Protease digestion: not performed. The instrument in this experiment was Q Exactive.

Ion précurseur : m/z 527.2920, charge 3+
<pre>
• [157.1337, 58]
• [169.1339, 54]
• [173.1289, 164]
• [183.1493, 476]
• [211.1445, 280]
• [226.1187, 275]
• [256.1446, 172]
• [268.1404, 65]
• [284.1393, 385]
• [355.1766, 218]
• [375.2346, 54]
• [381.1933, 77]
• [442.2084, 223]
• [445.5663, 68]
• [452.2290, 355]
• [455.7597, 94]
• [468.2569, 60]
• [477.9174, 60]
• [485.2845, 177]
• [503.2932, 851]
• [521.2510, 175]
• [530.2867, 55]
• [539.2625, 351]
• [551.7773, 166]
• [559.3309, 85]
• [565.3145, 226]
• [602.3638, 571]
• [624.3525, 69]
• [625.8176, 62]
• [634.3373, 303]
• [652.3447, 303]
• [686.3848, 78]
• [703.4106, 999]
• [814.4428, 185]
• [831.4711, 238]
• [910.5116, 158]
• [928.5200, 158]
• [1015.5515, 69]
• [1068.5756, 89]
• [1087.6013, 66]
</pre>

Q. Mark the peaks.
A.
183.1493,a2
211.1445,b2
226.1187,internal-PQ
256.1446,internal-PW-CO
284.1393,internal-PW
355.1766,internal-PWA
375.2346,y3
381.1933,internal-PPW
442.2084,internal-PWAS
452.2290,internal-PPWA
455.7597,y8-H2O(2+)
485.2845,y4-H2O
503.2932,y4
539.2625,internal-PPWAS
565.3145,b5
602.3638,y5
624.3525,a6
634.3373,b6-H2O
652.3447,b6
686.3848,y6-NH3
703.4106,y6
814.4428,y7-NH3
831.4711,y7
910.5116,y8-H2O
928.5200,y8
1015.5515,y9
1068.5756,y10-H2O

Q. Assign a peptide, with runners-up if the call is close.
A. LPPWASPQTVQRLS
Est. probability: 99%

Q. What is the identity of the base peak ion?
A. The m/z 703.4106 peak is y6, meaning the last 6 residues (TVQRLS), charge 1+.

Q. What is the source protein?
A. Lysosomal acid phosphatase (Acp2, P24638, Mus musculus), residues 220 to 233.